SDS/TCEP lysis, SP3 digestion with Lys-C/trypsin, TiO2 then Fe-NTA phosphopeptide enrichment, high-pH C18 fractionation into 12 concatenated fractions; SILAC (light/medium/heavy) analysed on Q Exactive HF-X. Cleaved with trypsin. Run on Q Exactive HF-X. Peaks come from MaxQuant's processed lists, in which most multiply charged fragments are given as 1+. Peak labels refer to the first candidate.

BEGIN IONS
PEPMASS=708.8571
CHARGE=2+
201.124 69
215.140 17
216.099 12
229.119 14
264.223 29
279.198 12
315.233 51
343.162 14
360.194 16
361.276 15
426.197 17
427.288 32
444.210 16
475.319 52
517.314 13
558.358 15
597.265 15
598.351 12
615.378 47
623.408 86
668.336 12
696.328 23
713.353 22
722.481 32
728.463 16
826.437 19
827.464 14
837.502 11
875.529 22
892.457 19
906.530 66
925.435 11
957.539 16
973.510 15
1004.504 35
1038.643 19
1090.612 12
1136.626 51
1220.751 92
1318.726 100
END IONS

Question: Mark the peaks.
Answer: a2 = 201.124, b2 = 229.119, y2 = 279.198, b3 = 343.162, b4-18 = 426.197, b4 = 444.210, y4 = 475.319, y5-98 = 558.358, y6-98 = 615.378, y6-17 = 696.328, y6 = 713.353, y7-98 = 728.463, y7 = 826.437, y8-98 = 875.529, y8 = 973.510

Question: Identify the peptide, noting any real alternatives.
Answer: DINTFLGT[Phospho]PVQK[Label:2H(4)]
How sure: 0.99
Next best: n/a

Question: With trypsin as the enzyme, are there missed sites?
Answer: Missed cleavages: none.

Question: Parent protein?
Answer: Proliferation marker protein Ki-67 (MKI67, P46013), residues 1794 to 1805.